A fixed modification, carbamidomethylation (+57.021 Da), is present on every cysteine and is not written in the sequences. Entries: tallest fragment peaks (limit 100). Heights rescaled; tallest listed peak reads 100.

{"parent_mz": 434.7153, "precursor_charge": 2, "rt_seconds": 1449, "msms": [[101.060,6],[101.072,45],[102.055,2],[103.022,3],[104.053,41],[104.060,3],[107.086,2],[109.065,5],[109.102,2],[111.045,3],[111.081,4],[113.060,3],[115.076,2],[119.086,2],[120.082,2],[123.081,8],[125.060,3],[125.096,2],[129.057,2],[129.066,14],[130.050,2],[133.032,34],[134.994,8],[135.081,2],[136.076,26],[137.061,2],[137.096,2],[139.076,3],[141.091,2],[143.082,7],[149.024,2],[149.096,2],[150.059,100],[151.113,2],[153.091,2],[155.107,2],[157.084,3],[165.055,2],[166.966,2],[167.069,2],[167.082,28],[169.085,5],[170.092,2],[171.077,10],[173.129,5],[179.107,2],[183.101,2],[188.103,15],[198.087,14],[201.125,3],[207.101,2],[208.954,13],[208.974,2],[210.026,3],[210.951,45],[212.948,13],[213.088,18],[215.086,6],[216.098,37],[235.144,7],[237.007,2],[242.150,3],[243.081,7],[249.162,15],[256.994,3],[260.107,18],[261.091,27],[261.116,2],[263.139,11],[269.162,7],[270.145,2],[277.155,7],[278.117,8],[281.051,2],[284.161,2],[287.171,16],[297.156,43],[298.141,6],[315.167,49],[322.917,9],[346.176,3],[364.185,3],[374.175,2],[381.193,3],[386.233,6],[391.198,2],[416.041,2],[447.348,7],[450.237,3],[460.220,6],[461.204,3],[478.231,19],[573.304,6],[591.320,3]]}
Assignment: NTVYLQM (0.95)
Modifications: none | Formula: C38H61N9O12S | Error: +0.0 ppm | Matched intensity: 61% | Bond coverage: 5 of 6 | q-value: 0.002 | Protein: Immunoglobulin alpha-2 heavy chain (P0DOX2) | Peptide ends: one end was not made by the enzyme | Order not shown by the fragments: N1-T2
Identified fragments: 101.07 [immonium Q], 104.05 [immonium M], 136.08 [immonium Y], 150.06 [y1], 173.13 [internal TV-CO], 188.10 [a2], 198.09 [b2-H2O], 201.13 [internal TV], 216.10 [b2], 235.14 [internal VY-CO], 242.15 [internal LQ], 249.16 [internal YL-CO], 260.11 [y2-H2O], 261.09 [y2-NH3], 263.14 [internal VY], 277.16 [internal YL], 278.12 [y2], 287.17 [a3], 297.16 [b3-H2O], 298.14 [b3-NH3], 315.17 [b3], 346.18 [internal TVY-H2O], 364.19 [internal TVY], 374.18 [y3-NH3], 391.20 [y3], 450.24 [a4], 460.22 [b4-H2O], 461.20 [b4-NH3], 478.23 [b4], 573.30 [b5-H2O], 591.32 [b5]

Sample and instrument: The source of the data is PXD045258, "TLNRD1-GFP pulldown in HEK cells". The analysed material came from Homo sapiens. Sample conditions: strain: HEK293T; material: cell lysate; genotype: transient expression of GFP-TLNRD1; treatment: GFP-TLNRD1 bait; medium: DMEM with 10% fetal bovine serum; extract: GFP-Trap pulldown. Cleavage enzyme: trypsin. MS/MS on Orbitrap Fusion Lumos, fragmentation by HCD.